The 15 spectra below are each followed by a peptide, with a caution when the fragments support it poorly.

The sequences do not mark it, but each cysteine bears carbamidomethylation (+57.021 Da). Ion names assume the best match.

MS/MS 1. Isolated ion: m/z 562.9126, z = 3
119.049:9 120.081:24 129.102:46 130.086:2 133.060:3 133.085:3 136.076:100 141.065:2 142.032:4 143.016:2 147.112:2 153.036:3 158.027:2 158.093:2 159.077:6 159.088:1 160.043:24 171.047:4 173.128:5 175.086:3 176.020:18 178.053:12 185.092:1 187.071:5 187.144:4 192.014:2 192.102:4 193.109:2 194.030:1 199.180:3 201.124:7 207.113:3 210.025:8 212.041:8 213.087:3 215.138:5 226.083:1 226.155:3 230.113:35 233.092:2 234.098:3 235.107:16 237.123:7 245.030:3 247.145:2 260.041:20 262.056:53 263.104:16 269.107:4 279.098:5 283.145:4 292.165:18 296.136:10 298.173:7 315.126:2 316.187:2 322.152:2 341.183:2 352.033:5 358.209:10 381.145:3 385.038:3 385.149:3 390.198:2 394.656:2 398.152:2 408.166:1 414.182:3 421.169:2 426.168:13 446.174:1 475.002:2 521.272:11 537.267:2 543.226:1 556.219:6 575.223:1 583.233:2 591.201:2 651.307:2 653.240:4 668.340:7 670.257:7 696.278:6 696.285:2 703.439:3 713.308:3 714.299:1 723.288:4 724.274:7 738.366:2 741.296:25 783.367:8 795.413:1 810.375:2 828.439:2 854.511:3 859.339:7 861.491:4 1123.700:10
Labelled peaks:
133.060  y1
230.113  y2
358.209  y3
521.272  y4
668.340  y5
783.367  y6
159.077  b2
296.136  b3
556.219  b5
670.257  b6
741.296  b7
213.087  y2-NH3
341.183  y3-NH3
651.307  y5-NH3
141.065  b2-H2O
653.240  b6-NH3
723.288  b7-H2O
724.274  b7-NH3
575.223  b10-NH3++
713.308  a7
398.152  internal HME
426.168  internal YDF
446.174  internal MENA
120.081  Imm-F
136.076  Imm-Y
Suggested sequence: GTHMENAYDFYKPN
Estimated probability: 0.99

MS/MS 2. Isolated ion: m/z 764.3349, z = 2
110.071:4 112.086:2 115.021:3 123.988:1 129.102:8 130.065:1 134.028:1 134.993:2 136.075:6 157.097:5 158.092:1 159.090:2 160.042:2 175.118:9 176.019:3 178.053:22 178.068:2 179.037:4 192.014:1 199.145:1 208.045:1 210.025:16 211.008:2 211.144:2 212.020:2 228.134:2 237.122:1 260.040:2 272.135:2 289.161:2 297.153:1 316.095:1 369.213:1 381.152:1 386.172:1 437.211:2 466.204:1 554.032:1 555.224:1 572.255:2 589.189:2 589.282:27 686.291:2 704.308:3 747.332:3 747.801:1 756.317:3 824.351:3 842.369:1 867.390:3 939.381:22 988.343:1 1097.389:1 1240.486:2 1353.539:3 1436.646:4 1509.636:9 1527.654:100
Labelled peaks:
175.118  y1
289.161  y2
589.282  y4
704.308  y5
686.291  y11++
157.097  b2
228.134  b3
824.351  b8
939.381  b9
1353.539  b12
158.092  y1-NH3
272.135  y2-NH3
572.255  y4-NH3
297.153  b4-H2O
129.102  a2
1527.654  prec
112.086  Imm-R-NH3
159.090  Imm-W
Suggested sequence: GVASVCVEDWNNR + a sodium ion in place of a proton (+21.982 Da) (site open)
Estimated probability: 0.90

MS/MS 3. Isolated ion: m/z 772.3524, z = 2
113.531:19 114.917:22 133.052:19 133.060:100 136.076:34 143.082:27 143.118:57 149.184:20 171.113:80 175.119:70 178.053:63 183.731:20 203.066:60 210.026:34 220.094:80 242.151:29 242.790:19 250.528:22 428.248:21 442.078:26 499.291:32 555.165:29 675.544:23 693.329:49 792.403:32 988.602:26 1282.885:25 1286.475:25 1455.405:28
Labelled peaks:
133.060  y1
220.094  y2
171.113  b2
242.151  b3
693.329  b7
792.403  b8
203.066  y2-NH3
143.118  a2
143.082  internal AA
Suggested sequence: VAAAQDHVTGDGTTSN
Estimated probability: 0.90

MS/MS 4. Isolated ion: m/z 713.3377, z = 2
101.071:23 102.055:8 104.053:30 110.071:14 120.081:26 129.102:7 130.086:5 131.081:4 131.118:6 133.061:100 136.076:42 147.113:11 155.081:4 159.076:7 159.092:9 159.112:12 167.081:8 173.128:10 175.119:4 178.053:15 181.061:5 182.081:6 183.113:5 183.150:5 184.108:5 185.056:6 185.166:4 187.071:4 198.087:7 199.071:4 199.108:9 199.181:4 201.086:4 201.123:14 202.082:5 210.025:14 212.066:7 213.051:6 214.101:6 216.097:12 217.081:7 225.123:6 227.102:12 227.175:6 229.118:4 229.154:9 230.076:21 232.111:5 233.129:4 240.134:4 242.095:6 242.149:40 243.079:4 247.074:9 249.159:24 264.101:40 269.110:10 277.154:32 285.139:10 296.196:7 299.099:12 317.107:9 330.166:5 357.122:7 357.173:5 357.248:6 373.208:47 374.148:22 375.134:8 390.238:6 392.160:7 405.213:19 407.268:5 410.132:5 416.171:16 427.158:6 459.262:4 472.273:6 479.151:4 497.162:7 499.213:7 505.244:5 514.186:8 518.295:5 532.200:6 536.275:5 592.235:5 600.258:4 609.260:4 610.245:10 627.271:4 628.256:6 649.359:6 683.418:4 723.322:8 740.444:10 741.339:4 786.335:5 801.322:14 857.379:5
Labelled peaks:
133.061  y1
264.101  y2
392.160  y3
505.244  y4
230.076  b2
317.107  b3
532.200  b5
247.074  y2-NH3
374.148  y3-H2O
375.134  y3-NH3
212.066  b2-H2O
213.051  b2-NH3
299.099  b3-H2O
427.158  b4-H2O
514.186  b5-H2O
627.271  b6-H2O
628.256  b6-NH3
741.339  b7-NH3
202.082  a2
390.238  internal ILY
405.213  internal YLQ
518.295  internal LYLQ
101.071  Imm-Q
104.053  Imm-M
136.076  Imm-Y
Suggested sequence: DNSQSILYLQMN
Estimated probability: 0.99

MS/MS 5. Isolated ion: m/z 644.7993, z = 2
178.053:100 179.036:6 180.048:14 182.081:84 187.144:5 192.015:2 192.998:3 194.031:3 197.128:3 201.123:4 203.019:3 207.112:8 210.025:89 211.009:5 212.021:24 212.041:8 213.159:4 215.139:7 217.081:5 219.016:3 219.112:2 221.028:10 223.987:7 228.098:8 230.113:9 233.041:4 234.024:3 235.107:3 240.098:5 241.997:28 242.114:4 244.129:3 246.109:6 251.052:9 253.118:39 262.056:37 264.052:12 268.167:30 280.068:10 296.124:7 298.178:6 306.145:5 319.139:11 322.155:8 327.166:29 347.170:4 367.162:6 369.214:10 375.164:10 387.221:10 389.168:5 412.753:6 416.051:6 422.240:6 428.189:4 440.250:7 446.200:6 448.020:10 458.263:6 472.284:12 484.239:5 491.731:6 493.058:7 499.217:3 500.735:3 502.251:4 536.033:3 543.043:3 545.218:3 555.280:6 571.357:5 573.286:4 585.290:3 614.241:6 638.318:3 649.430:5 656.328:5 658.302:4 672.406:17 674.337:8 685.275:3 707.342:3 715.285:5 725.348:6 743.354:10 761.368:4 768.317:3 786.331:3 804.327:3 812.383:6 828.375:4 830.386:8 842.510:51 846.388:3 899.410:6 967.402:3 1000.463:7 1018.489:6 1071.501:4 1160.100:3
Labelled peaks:
182.081  y1
253.118  y2
387.221  b4
458.263  b5
573.286  b6
674.337  b7
761.368  b8
235.107  y2-H2O
268.167  b3-H2O
369.214  b4-H2O
440.250  b5-H2O
555.280  b6-H2O
656.328  b7-H2O
743.354  b8-H2O
830.386  b9-H2O
389.168  internal TADT
Suggested sequence: ATLTADTSSSTAY
Estimated probability: 0.99

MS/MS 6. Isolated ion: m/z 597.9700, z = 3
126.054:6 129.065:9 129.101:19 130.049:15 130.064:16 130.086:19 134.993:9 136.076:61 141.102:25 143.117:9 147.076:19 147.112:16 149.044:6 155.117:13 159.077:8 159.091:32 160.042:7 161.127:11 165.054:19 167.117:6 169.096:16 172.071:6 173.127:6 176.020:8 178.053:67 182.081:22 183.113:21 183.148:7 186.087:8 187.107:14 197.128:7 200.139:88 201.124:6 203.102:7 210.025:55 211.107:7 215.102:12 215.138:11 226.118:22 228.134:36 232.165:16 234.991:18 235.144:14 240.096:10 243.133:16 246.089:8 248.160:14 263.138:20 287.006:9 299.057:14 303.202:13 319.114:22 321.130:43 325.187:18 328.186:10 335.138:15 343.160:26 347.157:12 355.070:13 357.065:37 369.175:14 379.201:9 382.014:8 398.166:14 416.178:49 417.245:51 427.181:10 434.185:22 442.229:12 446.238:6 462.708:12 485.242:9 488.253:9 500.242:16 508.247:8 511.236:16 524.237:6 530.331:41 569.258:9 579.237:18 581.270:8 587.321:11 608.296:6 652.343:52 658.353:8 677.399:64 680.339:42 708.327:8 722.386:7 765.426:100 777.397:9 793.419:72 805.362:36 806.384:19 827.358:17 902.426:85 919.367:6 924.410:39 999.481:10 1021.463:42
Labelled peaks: no ion series assigned
Suggested sequence: none found

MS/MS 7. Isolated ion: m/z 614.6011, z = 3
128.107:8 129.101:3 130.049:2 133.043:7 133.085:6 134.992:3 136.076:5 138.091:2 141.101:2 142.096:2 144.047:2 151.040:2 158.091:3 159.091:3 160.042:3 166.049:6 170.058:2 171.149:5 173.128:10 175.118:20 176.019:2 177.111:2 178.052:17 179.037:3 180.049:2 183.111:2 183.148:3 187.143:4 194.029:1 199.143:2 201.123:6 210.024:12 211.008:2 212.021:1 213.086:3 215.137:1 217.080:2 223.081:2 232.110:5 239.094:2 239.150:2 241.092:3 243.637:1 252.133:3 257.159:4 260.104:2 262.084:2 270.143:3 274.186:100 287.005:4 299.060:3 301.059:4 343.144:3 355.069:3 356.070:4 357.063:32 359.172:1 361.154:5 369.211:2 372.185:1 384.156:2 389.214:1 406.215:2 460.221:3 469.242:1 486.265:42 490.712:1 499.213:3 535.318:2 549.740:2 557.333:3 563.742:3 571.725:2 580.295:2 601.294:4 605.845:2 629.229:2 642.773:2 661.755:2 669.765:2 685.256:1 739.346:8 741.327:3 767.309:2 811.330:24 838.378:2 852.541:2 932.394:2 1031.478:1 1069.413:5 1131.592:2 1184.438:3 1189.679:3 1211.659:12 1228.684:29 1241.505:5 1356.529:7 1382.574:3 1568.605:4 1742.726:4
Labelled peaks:
175.118  y1
274.186  y2
389.214  y3
486.265  y4
243.637  y4++
601.294  y5
932.394  y8
1184.438  y10
1382.574  y12
741.327  y13++
1742.726  y15
201.123  b2
361.154  b3
460.221  b4
811.330  b7
1241.505  b11
1356.529  b12
1568.605  b14
158.091  y1-NH3
257.159  y2-NH3
372.185  y3-NH3
469.242  y4-NH3
183.111  b2-H2O
343.144  b3-H2O
173.128  a2
171.149  internal VV-CO
199.143  internal VV
213.086  internal DP
217.080  internal SE
232.110  internal CV-CO
260.104  internal CV
262.084  internal TC
359.172  internal CVV
133.043  Imm-C(cam)
Suggested sequence: VTCVVVDVSEDDPDVR + a calcium ion in place of two protons (+37.947 Da) (site open)
Estimated probability: 0.90

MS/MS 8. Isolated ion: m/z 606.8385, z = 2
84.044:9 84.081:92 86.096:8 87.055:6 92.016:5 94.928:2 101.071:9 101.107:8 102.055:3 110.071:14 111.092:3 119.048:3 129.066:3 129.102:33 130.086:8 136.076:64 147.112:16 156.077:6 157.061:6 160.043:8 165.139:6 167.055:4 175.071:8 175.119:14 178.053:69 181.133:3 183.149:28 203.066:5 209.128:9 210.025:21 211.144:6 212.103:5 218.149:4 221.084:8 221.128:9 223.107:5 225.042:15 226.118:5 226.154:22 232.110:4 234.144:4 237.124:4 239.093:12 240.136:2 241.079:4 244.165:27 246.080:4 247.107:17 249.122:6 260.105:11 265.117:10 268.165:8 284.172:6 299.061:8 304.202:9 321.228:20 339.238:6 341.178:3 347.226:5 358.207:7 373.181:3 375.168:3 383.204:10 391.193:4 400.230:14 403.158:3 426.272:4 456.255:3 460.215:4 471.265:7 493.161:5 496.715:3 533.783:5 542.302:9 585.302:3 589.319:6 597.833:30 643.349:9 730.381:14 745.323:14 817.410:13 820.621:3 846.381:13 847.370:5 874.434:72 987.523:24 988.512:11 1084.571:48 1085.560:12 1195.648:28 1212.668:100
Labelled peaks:
175.119  y1
400.230  y3
471.265  y4
542.302  y5
643.349  y6
730.381  y7
817.410  y8
874.434  y9
987.523  y10
1084.571  y11
226.154  b2
339.238  b3
383.204  y3-NH3
533.783  y11-H2O++
209.128  b2-NH3
321.228  b3-H2O
101.107  a1
597.833  prec-H2O++
1212.668  prec
240.136  internal AAP
268.165  internal PLG
341.178  internal TAAP
84.044  Imm-Q-NH3
84.081  Imm-K-NH3
86.096  Imm-L/I
101.071  Imm-Q
Suggested sequence: KPLGSSTAAPQR
Estimated probability: 0.99

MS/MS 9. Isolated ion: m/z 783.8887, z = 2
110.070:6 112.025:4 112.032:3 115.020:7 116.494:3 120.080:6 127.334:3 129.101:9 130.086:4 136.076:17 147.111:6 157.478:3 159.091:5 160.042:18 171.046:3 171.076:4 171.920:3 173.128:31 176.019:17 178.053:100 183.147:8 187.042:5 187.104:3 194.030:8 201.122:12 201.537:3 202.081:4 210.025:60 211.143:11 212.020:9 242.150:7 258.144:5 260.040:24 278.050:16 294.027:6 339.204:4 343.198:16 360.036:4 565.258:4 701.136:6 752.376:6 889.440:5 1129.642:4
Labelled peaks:
147.111  y1
752.376  y5
889.440  y6
201.122  b2
565.258  b5
129.101  y1-H2O
130.086  y1-NH3
258.144  y2-NH3
173.128  a2
110.070  Imm-H
136.076  Imm-Y
159.091  Imm-W
Suggested sequence: SISNYLHWYQQK
Estimated probability: 0.80

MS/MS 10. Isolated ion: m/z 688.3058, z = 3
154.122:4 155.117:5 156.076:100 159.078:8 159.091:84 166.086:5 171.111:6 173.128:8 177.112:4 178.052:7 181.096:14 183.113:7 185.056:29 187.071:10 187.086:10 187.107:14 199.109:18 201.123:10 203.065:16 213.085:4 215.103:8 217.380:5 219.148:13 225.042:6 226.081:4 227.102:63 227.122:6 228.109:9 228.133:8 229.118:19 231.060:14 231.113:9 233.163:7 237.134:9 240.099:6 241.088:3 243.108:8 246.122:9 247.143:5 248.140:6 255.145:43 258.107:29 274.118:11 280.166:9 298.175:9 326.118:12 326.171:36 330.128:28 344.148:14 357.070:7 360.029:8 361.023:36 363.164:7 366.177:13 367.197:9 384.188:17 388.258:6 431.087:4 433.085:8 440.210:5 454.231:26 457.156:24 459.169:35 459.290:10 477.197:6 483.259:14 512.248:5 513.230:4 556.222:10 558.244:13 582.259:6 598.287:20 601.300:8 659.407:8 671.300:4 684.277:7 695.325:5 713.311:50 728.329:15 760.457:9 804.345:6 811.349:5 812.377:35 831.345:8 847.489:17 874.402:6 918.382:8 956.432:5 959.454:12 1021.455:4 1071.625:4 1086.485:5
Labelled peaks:
156.076  y1
255.145  y2
384.188  y3
483.259  y4
598.287  y5
713.311  y6
812.377  y7
959.454  y8
231.060  b2
457.156  b4
556.222  b5
684.277  b6
831.345  b7
918.382  b8
237.134  y2-H2O
366.177  y3-H2O
203.065  a2
326.171  internal PEV
330.128  internal VDD
344.148  internal DVE
363.164  internal QFS
454.231  internal PEVQ
459.169  internal DDVE
477.197  internal FVDD
601.300  internal PEVQF
159.091  Imm-W
Suggested sequence: DDPEVQFSWFVDDVEVH
Estimated probability: 0.99

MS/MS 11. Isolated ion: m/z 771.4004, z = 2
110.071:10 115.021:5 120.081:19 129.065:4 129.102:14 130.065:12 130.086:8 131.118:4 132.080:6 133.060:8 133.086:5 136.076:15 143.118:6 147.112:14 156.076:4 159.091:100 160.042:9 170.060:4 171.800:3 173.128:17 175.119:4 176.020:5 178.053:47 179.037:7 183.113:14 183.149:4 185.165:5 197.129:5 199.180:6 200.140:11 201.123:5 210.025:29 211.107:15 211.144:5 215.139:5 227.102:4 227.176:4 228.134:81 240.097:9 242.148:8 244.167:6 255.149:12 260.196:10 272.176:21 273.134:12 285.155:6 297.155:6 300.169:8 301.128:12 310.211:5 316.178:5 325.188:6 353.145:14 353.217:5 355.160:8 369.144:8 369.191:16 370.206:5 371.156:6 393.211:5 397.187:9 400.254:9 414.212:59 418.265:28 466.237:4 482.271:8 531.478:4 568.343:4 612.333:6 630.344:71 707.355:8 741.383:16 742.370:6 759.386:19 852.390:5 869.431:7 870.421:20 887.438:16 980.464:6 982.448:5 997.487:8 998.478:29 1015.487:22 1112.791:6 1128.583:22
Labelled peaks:
147.112  y1
260.196  y2
418.265  y4
630.344  y6
759.386  y7
887.438  y8
1128.583  y10
228.134  b2
414.212  b3
129.102  y1-H2O
130.086  y1-NH3
400.254  y4-H2O
612.333  y6-H2O
869.431  y8-H2O
870.421  y8-NH3
997.487  y9-H2O
998.478  y9-NH3
211.107  b2-NH3
397.187  b3-NH3
200.140  a2
197.129  internal TI-H2O
215.139  internal TI
227.102  internal EP
242.148  internal LQ
272.176  internal WL-CO
273.134  internal NW-CO
300.169  internal WL
301.128  internal NW
355.160  internal QEP
370.206  internal LQQ
371.156  internal PDGT
159.091  Imm-W
Suggested sequence: LNWLQQEPDGTIK
Estimated probability: 0.99

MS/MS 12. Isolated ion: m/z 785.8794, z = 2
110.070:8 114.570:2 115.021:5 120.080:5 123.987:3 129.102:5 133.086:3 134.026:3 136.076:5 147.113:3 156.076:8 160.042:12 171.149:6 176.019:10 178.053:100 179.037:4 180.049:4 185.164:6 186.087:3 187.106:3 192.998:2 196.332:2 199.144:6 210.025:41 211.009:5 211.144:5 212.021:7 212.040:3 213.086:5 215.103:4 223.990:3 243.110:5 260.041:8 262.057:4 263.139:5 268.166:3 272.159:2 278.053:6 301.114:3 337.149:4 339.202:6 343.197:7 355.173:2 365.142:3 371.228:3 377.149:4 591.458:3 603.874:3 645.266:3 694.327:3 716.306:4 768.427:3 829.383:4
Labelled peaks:
156.076  y1
243.110  y2
645.266  y5
716.306  y6
829.383  y7
215.103  b2
187.106  a2
110.070  Imm-H
Suggested sequence: VDGQQTIIACIESH
Estimated probability: 0.75

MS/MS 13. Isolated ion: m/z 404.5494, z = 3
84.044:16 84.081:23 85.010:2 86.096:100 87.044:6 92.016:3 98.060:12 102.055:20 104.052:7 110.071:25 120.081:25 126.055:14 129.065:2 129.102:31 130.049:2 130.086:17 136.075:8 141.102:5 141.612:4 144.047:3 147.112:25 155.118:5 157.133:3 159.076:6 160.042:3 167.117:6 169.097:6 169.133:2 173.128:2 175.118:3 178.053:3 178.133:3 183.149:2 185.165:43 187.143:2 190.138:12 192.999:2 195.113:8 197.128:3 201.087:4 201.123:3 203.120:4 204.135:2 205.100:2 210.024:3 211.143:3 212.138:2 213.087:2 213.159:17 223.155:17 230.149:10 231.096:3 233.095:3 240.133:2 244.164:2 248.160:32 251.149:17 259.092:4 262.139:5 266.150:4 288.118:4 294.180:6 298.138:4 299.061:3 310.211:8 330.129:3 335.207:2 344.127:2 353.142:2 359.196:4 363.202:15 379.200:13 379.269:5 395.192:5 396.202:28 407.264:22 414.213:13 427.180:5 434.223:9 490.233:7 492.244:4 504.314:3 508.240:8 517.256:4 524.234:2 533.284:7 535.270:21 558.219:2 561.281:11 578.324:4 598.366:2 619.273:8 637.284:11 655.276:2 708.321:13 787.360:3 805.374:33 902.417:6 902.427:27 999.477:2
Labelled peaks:
147.112  y1
248.160  y2
379.200  y3
508.240  y4
637.284  y5
708.321  y6
805.374  y7
902.427  y8
999.477  y9
213.159  b2
310.211  b3
407.264  b4
504.314  b5
129.102  y1-H2O
130.086  y1-NH3
230.149  y2-H2O
490.233  y4-H2O
619.273  y5-H2O
787.360  y7-H2O
185.165  a2
379.269  a4
141.102  internal PA-CO
167.117  internal PP-CO
169.097  internal PA
183.149  internal LP-CO
195.113  internal PP
201.087  internal AE
205.100  internal MT-CO
211.143  internal LP
231.096  internal EE-CO
233.095  internal MT
259.092  internal EE
266.150  internal PPA
298.138  internal PAE
330.129  internal AEE
363.202  internal PPPA
395.192  internal PPAE
427.180  internal PAEE
492.244  internal PPPAE
524.234  internal PPAEE
558.219  internal PAEEM
655.276  internal PPAEEM
84.044  Imm-E-H2O
84.081  Imm-K-NH3
86.096  Imm-L/I
102.055  Imm-E
104.052  Imm-M
Suggested sequence: VLPPPAEEMTK
Estimated probability: 0.99

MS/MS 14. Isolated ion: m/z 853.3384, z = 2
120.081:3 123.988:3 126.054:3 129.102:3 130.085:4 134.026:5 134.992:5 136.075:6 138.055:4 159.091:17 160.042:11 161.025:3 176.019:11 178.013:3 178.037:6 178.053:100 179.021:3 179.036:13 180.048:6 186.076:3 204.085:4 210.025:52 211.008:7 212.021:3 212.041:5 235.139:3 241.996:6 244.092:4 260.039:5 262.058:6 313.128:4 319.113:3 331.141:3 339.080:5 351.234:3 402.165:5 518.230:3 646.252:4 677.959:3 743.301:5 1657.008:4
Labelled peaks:
339.080  y2
646.252  y5
743.301  y6
331.141  b3
313.128  b3-H2O
159.091  Imm-W
Suggested sequence: GSWACCQLPHAVCC
Estimated probability: 0.60

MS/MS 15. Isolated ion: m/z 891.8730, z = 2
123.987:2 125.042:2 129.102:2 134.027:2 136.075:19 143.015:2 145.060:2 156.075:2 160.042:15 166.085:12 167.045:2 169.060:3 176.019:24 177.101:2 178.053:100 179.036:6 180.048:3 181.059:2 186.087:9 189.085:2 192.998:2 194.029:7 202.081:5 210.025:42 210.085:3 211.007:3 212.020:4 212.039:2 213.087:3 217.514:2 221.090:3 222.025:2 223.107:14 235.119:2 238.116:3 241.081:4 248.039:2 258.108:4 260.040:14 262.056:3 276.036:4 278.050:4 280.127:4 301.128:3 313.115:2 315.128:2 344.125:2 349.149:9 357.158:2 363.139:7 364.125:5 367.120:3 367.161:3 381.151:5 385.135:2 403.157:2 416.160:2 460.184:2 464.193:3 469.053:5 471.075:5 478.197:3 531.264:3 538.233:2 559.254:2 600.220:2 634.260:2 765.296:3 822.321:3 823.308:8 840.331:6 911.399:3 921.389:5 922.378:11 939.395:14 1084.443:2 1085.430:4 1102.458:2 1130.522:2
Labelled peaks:
166.085  y1
223.107  y2
280.127  y3
367.161  y4
381.151  b3
840.331  b8
939.395  b9
1102.458  b10
349.149  y4-H2O
363.139  b3-H2O
364.125  b3-NH3
634.260  b6-H2O
765.296  b7-H2O
822.321  b8-H2O
823.308  b8-NH3
921.389  b9-H2O
1084.443  b10-H2O
1085.430  b10-NH3
911.399  a9
202.081  internal SGG
315.128  internal GQE
460.184  internal PSSMG
559.254  internal PSSMGV
136.075  Imm-Y
Suggested sequence: QDHPSSMGVYGQESGGF
Estimated probability: 0.99

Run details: Taxon: Mus musculus. Proteolysis was carried out with trypsin. Instrument: Q Exactive HF. Fragment m/z values are singly charged equivalents where a charge could be assigned, and as recorded otherwise.